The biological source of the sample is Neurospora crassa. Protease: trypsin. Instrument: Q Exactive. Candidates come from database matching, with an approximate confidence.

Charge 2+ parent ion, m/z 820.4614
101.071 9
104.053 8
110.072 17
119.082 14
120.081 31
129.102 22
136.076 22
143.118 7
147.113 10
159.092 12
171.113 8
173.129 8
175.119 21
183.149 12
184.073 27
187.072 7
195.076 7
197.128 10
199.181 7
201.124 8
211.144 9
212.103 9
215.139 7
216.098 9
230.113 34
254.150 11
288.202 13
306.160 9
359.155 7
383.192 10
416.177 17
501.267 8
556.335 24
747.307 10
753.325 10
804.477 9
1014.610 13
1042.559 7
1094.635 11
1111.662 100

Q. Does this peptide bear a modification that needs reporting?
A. No, none to report.

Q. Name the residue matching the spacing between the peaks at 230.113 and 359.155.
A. Delta = 129.042; match: glutamate (E) (residue mass 129.043).

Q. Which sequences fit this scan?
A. {"TQEGIPPLAFLNALR": "99%"}

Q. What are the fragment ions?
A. 1111.662 y10, 230.113 b2, 120.081 imm. F, 556.335 y10^2, 175.119 y1, 416.177 b4, 1014.610 y9, 288.202 y2, 183.149 internal IP-CO, 1094.635 y10-NH3, 101.071 imm. Q, 212.103 b2-H2O, 804.477 y7, 211.144 internal IP, 171.113 internal GI, 143.118 internal GI-CO, 187.072 internal EG, 359.155 b3

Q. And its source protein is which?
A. Ubiquitin carboxyl-terminal hydrolase (NCU01919, Q7SH87), residues 163 to 177.

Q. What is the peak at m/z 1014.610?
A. That peak, m/z 1014.610, is y9: the last 9 residues (PLAFLNALR), charge 1+.

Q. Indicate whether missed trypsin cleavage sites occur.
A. No, none.